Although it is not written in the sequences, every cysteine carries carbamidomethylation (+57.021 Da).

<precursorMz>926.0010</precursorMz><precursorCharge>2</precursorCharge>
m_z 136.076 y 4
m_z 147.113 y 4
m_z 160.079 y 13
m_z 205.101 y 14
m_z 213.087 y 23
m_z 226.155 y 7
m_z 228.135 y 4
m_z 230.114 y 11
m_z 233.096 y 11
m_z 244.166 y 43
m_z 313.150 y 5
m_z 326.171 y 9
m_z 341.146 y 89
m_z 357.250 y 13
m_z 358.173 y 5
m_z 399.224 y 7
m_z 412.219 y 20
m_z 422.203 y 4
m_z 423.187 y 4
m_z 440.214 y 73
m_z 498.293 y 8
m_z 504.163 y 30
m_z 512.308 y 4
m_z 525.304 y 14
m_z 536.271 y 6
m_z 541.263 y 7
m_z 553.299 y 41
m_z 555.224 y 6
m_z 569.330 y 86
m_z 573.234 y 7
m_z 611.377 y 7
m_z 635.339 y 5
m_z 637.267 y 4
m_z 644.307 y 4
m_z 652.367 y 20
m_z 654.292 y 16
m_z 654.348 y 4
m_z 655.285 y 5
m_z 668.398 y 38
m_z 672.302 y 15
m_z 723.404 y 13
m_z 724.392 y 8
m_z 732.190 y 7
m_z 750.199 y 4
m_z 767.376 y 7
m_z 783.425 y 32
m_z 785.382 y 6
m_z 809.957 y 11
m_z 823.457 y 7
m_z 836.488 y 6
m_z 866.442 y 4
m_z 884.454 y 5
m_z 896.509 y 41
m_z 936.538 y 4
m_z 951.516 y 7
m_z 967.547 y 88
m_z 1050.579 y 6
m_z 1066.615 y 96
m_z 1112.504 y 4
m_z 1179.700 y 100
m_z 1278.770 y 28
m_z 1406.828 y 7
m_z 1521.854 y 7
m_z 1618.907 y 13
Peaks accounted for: 147.113 -> y1, 205.101 -> a2, 213.087 -> internal-PD, 226.155 -> y2-H2O, 228.135 -> internal-QV, 233.096 -> b2, 244.166 -> y2, 326.171 -> internal-PDL, 341.146 -> internal-PDQ, 357.250 -> y3, 399.224 -> internal-VALD, 440.214 -> internal-PDQV, 553.299 -> internal-PDQVI, 555.224 -> b5-H2O, 569.330 -> y5, 573.234 -> b5, 644.307 -> a6, 652.367 -> internal-PDQVIV, 654.292 -> b6-H2O, 668.398 -> y6, 672.302 -> b6, 767.376 -> b7-H2O, 783.425 -> y7, 785.382 -> b7, 809.957 -> y15^2+, 866.442 -> b8-H2O, 884.454 -> b8, 896.509 -> y8, 967.547 -> y9, 1066.615 -> y10, 1179.700 -> y11, 1278.770 -> y12, 1406.828 -> y13, 1521.854 -> y14, 1618.907 -> y15
Candidate sequences: {"MTPDQVIVALDVPDLPK": 0.99}
Chemical formula: C83H139N19O26S | Monoisotopic mass: 1849.9859 Da | Precursor error: +0.8 ppm | Bond coverage: 14 of 16 | Source protein: Orotidine 5'-phosphate decarboxylase (pyrF, P73761) | Protein positions: 1-17 | Measured neutral mass: 1849.987 Da | Stretches of unproven order: M1-T2, P13-D14

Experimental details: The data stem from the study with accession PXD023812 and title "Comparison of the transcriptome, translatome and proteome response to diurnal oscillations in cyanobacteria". Biological source: Synechocystis sp. PCC 6803 substr. GT-I. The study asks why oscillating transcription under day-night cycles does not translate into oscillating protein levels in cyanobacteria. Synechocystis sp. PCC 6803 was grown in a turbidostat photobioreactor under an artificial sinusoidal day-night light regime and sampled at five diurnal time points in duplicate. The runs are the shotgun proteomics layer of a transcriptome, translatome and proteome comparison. Sample details: strain: PCC 6803 substrain GT-I; material: cells; medium: BG-11; setting: turbidostat photobioreactor, artificial day-night light regime, 7% CO2. Digestion of the proteins employed trypsin. Mass spectrometer Q Exactive HF, fragmentation HCD.